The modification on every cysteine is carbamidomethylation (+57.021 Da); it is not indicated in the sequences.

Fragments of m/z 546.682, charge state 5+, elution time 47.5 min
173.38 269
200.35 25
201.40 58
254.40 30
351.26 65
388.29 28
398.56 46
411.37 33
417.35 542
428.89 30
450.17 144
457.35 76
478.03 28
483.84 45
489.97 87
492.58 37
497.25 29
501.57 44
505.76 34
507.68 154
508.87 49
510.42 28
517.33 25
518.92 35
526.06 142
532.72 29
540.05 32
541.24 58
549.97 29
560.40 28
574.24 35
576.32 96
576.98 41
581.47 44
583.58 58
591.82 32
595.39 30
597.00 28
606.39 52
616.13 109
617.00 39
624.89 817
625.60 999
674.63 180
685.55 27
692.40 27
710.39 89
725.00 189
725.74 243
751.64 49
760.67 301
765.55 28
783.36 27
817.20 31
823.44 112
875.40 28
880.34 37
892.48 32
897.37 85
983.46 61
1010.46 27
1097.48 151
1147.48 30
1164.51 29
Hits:
- SIQDHEICNLATVPTHGVVTRPER (firm, 99%)
Modifications: only the fixed ones
Calculated mass: 2728.3715 Da
Share of listed intensity explained: 55%
Bonds covered: 12 of 23
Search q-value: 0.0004
Assignments:
m/z 450.17: y12+++
m/z 457.35: y8++
m/z 507.68: y14+++
m/z 526.06: y9++
m/z 576.32: y10++
m/z 624.89: y11++
m/z 625.60: b17+++
m/z 674.63: y12++
m/z 710.39: b6
m/z 725.00: y13++
m/z 760.67: y14++
m/z 817.20: y15++
m/z 823.44: b7
m/z 983.46: b8
m/z 1097.48: b9

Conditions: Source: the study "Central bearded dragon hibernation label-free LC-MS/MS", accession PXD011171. This one is from Pogona vitticeps. Proteolysis was carried out with trypsin. The spectra were recorded on Orbitrap Fusion Lumos. Fragment masses are of low resolution, good to about 0.5 m/z.